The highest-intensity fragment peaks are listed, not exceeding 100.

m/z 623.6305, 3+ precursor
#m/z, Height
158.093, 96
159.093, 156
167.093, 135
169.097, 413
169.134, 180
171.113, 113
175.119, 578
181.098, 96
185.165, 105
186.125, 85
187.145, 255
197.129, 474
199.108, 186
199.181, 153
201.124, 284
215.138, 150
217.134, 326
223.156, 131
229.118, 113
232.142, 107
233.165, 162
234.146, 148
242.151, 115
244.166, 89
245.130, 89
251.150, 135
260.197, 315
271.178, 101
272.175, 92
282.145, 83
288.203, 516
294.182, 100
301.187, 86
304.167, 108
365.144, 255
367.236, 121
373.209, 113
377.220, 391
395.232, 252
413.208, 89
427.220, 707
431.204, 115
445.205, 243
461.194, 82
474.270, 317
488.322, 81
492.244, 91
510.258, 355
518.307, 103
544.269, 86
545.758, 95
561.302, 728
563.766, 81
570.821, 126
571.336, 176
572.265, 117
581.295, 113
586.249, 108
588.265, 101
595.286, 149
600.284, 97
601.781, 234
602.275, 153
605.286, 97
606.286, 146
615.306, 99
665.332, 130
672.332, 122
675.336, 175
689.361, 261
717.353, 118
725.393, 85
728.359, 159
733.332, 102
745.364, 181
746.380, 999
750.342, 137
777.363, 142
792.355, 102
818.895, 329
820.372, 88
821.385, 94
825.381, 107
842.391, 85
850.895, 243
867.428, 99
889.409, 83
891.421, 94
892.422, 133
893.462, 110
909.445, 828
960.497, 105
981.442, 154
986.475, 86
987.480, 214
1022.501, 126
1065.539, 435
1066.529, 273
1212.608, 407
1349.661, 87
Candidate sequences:
1) APFGM[Oxidation]HFK[Formyl]YGQSGEIR, probability 0.90
Modified residues: oxidation on M5 and formylation on K8 | Mass error: +1.1 ppm | Share of listed intensity explained: 39% | Bonds covered: 12 of 15 | Order not fixed by the main ion series: A1-P2, G4-M5, G13-E14
Peak annotations: {"y7+": 746.380, "y8+": 909.445, "y5+": 561.302, "y1+": 175.119, "y2+": 288.203, "y9+": 1065.539, "b2+": 169.097, "y10+": 1212.608, "y14-CH4SO++": 818.895, "y4+": 474.270, "y6+": 689.361, "y14++": 850.895, "y13-CH4SO++": 745.364, "y11++": 675.336, "y13++": 777.363, "y8-NH3+": 892.422, "y6-NH3+": 672.332, "int. PFGM[Oxidation]H": 586.249, "int. M[Oxidation]HFK[Formyl]": 588.265, "y2-NH3+": 271.178, "y1-NH3+": 158.093, "y11+": 1349.661, "y5-NH3+": 544.269, "y14-NH3++": 842.391}

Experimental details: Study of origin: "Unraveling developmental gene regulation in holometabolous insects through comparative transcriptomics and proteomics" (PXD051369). The sample comes from Bombyx mori. Experimental condition: material: whole animal; time: egg, freshly laid (white); stage: egg. The peptides result from digestion with trypsin. These are HCD spectra acquired on Orbitrap Exploris 480.